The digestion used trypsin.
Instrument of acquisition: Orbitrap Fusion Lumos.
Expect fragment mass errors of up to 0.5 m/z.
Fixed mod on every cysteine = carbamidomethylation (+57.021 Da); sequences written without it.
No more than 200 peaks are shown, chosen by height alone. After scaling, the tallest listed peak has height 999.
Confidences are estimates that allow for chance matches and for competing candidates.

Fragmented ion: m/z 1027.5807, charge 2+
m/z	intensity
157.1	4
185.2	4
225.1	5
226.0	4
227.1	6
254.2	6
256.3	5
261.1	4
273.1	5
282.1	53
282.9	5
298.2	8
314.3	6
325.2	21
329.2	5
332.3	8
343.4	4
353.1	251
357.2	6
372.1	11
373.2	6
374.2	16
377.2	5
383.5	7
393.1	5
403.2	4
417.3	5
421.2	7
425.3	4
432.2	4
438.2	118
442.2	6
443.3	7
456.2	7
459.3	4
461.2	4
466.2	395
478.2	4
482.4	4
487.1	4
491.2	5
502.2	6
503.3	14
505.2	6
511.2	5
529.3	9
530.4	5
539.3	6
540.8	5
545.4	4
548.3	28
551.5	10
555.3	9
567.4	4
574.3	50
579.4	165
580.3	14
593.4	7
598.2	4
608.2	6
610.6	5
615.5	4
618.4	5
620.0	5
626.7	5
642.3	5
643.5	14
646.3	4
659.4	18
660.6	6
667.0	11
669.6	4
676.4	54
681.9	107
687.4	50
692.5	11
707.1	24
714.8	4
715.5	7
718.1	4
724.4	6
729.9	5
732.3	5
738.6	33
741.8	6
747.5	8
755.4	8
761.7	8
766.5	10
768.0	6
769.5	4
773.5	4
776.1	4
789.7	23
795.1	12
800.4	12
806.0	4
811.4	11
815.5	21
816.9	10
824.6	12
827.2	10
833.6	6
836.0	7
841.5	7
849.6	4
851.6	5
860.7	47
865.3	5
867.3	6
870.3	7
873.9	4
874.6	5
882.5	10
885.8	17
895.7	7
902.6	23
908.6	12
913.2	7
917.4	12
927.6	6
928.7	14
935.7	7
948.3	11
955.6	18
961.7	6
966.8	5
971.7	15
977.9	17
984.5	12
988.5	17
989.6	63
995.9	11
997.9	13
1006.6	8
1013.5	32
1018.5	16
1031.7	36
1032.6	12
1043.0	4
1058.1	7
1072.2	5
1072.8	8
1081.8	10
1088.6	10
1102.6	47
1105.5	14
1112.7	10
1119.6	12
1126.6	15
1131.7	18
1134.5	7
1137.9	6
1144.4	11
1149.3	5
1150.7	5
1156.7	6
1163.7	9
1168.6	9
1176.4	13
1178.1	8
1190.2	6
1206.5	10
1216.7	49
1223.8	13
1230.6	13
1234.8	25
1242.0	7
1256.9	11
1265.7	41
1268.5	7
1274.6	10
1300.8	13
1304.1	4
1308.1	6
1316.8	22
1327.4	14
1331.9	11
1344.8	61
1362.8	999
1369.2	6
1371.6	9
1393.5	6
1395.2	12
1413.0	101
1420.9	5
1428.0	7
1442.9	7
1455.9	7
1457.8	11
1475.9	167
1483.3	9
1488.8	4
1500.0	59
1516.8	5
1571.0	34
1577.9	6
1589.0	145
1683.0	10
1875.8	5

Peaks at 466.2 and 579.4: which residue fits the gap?
The gap amounts to 113.2; the matching residue is leucine or isoleucine (L/I) at residue mass 113.1.

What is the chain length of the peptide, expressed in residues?
19 residues.

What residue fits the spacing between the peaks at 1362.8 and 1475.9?
Taking the difference yields 113.1, in agreement with leucine or isoleucine (L/I), residue mass 113.1.

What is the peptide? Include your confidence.
[Gln->pyro-Glu]-QAVAILIPYIEALKSEGQK
P(correct): 99%

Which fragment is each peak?
282.1 b3, 325.2 a4, 353.1 b4, 438.2 a5, 466.2 b5, 548.3 y5, 579.4 b6, 580.3 b6 iso1, 676.4 y6, 681.9 y12(2+), 738.6 y13(2+), 860.7 y8, 989.6 y9, 1102.6 y10, 1344.8 y12-H2O, 1362.8 y12, 1475.9 y13, 1571.0 y14-H2O, 1589.0 y14

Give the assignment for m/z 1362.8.
m/z 1362.8 is due to y12, that is, the last 12 residues (PYIEALKSEGQK), charge 1+.

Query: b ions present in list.
b3, b4, b5 and b6.

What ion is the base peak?
That peak, m/z 1362.8, is y12: the last 12 residues (PYIEALKSEGQK), charge 1+.